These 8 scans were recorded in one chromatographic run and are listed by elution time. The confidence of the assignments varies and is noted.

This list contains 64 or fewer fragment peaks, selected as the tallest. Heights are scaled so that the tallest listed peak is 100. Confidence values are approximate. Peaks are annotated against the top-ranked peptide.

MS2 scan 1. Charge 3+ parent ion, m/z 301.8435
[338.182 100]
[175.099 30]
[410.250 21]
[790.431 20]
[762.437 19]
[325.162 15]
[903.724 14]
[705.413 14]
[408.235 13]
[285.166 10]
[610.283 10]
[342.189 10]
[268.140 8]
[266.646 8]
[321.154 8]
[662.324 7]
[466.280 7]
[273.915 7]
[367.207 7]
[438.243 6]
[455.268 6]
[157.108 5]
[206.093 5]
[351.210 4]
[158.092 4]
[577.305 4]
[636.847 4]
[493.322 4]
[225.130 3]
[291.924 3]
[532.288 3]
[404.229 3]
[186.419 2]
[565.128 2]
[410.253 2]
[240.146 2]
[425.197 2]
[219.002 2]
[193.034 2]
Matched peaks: y2 338.18; y3 466.28; b2 268.14; b3 325.16; b4 438.24; y1-H2O 157.11; y1-NH3 158.09; y2-NH3 321.15; y3-NH3++ 225.13; a2 240.15; a4 410.25
Suggested sequence: RE[-18.0106]GIKYR (prob. 85%)
Error: +0.0 ppm; Share of listed intensity explained: 45%

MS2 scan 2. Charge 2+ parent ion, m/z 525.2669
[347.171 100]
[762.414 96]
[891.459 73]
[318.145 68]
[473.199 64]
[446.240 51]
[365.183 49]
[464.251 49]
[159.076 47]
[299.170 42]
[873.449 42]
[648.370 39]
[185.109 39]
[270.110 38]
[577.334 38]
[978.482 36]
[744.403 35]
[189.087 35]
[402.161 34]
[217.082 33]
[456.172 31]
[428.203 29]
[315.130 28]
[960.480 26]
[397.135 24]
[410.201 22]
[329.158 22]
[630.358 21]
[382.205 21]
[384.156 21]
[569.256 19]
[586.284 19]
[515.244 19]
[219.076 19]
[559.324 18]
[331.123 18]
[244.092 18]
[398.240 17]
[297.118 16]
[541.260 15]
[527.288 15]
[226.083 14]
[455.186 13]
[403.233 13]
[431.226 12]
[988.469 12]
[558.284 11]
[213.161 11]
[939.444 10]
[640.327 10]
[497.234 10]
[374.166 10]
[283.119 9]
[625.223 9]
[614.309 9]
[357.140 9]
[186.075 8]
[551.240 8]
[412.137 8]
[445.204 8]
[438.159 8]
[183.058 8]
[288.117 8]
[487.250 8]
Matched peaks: y2 365.18; y3 464.25; y4 577.33; y5 648.37; y6 762.41; y7 891.46; y8 978.48; b2 159.08; b3 288.12; b4 402.16; b5 473.20; b6 586.28; y2-H2O 347.17; y3-H2O 446.24; y4-H2O 559.32; y7-H2O 873.45; y8-H2O 960.48; b3-H2O 270.11; b4-H2O 384.16; b5-H2O 455.19; b5-NH3 456.17; b6-NH3 569.26; a4 374.17; a5 445.20; a6 558.28; int(SE-CO) 189.09; int(IV) 213.16; int(SE) 217.08; int(EN-H2O) 226.08; int(EN) 244.09; int(ENA-H2O) 297.12; int(NAI) 299.17; int(ENA) 315.13; int(VW[+31.9898]) 318.15; int(SEN) 331.12; int(NAIV) 398.24; int(IVW[+31.9898]) 431.23
Suggested sequence: ASENAIVW[+31.9898]K (prob. 90%)
Error: +0.3 ppm; Share of listed intensity explained: 75%

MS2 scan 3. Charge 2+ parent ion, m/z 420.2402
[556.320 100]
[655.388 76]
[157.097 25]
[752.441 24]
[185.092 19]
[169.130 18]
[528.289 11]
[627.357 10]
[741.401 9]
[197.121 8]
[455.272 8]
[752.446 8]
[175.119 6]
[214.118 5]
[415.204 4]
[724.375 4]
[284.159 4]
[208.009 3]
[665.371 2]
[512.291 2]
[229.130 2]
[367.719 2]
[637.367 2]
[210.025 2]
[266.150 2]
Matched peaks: y1 175.12; y5 556.32; y6 655.39; y7 752.44; b2 185.09; b3 284.16; y2-NH3 229.13; y4-H2O 455.27; y7-H2O++ 367.72; b3-H2O 266.15; a2 157.10
Suggested sequence: SPVT[-18.0106]NIAR (prob. 30%)

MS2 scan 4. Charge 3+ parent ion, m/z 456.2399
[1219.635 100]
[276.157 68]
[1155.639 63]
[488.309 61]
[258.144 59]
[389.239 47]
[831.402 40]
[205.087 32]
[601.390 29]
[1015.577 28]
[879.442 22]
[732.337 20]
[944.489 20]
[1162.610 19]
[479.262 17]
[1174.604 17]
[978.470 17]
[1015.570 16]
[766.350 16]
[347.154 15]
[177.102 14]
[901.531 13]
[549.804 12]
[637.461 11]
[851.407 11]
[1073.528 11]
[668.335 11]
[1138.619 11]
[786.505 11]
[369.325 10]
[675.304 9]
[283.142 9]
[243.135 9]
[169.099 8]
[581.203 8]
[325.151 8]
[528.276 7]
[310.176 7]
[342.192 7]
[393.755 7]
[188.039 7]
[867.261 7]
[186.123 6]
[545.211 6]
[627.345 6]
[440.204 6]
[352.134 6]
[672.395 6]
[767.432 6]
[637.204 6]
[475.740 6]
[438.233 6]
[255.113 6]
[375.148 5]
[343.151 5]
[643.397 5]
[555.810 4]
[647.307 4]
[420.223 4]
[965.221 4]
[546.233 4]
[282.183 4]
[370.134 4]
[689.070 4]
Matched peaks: y2 276.16; y3 389.24; y4 488.31; y5 601.39; y6 786.51; y6++ 393.76; y7 901.53; y8 1015.58; y9 1162.61; y10 1219.64; b3 352.13; b5 581.20; b7++ 440.20; b8 978.47; y2-H2O 258.14; y10-CH4SO 1155.64; b6-NH3++ 375.15; b9-H2O 1073.53; a2 177.10; int(IE) 243.14; int(NDK[+57.0215]I) 528.28
Suggested sequence: FGM[+15.9949]NDK[+57.0215]IVIEK (prob. 90%)
Error: +1.2 ppm; Share of listed intensity explained: 57%

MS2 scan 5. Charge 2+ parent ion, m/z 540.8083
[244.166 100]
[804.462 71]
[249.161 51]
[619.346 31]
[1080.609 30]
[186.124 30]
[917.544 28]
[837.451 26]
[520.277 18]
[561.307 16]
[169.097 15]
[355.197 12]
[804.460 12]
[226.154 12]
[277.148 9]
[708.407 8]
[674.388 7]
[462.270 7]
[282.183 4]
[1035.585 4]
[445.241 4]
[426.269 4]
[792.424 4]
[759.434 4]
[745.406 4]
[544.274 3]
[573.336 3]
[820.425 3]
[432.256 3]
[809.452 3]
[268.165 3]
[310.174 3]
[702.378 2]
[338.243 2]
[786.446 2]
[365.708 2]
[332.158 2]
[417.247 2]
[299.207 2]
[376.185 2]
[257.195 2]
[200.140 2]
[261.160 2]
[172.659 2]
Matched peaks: y2 244.17; y4 520.28; y5 619.35; y5++ 310.17; y6 804.46; y7 917.54; b3 462.27; b5 708.41; b6 837.45; y2-H2O 226.15; y3-H2O 355.20; y6-H2O 786.45; b3-NH3 445.24; b6-NH3 820.43; a2 249.16; a6 809.45; prec 1080.61; int(LK[+57.0215]) 299.21; int(VFE) 376.19; int(K[+57.0215]VFE) 561.31
Suggested sequence: YLK[+57.0215]VFEPK (prob. 90%)
Error: +0.5 ppm; Share of listed intensity explained: 77%

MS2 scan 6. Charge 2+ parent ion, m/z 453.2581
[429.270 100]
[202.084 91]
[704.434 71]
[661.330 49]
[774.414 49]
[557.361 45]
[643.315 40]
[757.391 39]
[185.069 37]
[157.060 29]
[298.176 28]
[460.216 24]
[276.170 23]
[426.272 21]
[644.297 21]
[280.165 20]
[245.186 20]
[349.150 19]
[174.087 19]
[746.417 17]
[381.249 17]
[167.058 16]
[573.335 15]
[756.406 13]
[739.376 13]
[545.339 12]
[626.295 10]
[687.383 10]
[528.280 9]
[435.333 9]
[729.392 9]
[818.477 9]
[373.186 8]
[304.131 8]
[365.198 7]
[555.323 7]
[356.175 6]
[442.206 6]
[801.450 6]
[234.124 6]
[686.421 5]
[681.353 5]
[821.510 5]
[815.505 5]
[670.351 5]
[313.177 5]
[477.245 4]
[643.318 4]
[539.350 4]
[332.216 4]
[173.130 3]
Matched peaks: y2 245.19; y3 332.22; y4 429.27; y5 557.36; y6 704.43; y7 818.48; b2 202.08; b3 349.15; b4 477.25; b6 661.33; b7 774.41; y5-H2O 539.35; y6-H2O 686.42; y7-NH3 801.45; b4-NH3 460.22; b6-H2O 643.32; b6-NH3 644.30; b7-H2O 756.41; b7-NH3 757.39; a2 174.09; a7 746.42; int(FK) 276.17; int(PSL-H2O) 280.17; int(PSL) 298.18; int(KPSL) 426.27
Suggested sequence: SNFKPSLL (prob. 99%)
Error: -0.2 ppm; Share of listed intensity explained: 70%; Cleavage: one end was not made by the enzyme

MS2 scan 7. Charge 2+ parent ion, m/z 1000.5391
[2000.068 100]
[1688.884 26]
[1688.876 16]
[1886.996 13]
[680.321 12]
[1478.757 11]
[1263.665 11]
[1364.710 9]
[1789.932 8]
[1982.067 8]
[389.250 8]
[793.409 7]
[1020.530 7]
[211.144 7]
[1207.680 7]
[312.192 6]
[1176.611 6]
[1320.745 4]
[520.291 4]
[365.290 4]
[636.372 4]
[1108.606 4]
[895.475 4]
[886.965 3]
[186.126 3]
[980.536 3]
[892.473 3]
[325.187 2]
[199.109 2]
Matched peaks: y3 389.25; y4 520.29; y5 680.32; y6 793.41; y7 892.47; y8 1020.53; y10 1176.61; y11 1263.67; y12 1364.71; y13 1478.76; y15 1688.88; y16 1789.93; y16++ 895.48; y17 1887.00; b2 211.14; b3 312.19; b6 636.37; b10 980.54; b11 1108.61; b12 1207.68; b13 1320.75; y2-H2O 186.13; y16-NH3++ 886.97; prec 2000.07; int(PT) 199.11; int(PLN) 325.19
Suggested sequence: IPTPLNTSGVQVIC[+57.0215]MK[+57.0215]GK (prob. 70%)

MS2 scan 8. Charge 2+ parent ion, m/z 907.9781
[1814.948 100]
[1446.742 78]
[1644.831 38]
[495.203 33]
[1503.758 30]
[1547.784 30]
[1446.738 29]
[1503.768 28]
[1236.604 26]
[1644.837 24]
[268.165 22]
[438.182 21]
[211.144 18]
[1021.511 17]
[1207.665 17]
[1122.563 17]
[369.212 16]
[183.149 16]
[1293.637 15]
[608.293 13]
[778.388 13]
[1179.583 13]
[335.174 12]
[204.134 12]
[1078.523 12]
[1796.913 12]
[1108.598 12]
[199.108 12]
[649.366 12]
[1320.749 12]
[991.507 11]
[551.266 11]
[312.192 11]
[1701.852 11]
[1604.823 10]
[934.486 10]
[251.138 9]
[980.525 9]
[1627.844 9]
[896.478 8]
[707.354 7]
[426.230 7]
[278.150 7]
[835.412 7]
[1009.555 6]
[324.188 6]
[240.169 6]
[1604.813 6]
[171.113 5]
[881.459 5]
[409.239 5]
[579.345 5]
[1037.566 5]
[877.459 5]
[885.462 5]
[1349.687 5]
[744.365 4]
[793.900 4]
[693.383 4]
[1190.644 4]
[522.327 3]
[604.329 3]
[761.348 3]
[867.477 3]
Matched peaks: y1 204.13; y2 335.17; y3 495.20; y4 608.29; y5 707.35; y6 835.41; y7 934.49; y8 991.51; y9 1078.52; y10 1179.58; y11 1293.64; y13 1503.77; y14 1604.81; y15 1701.85; b2 211.14; b3 312.19; b4 409.24; b5 522.33; b9 881.46; b10 980.53; b11 1108.60; b12 1207.67; b13 1320.75; y14-H2O++ 793.90; b12-NH3 1190.64; a2 183.15; prec 1814.95
Suggested sequence: IPTPLNTSGVQVIC[+57.0215]MK[+57.0215] (prob. 50%); else [+57.0215]-IPTPLNTSGVQVIC[+57.0215]MK (prob. 20%); else IPTPLNTSGVQVIC[+57.0215]M[+57.0215]K (prob. 5%)
These differ only in where the modification sits.

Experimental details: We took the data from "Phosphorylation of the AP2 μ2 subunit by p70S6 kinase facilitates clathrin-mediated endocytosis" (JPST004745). Organism of origin: Rattus rattus. The study asks whether p70S6 kinase phosphorylates the μ2 subunit (Ap2m1) of the endocytic adaptor complex AP2. enzyme=trypsin. Recorded on LTQ Orbitrap Elite.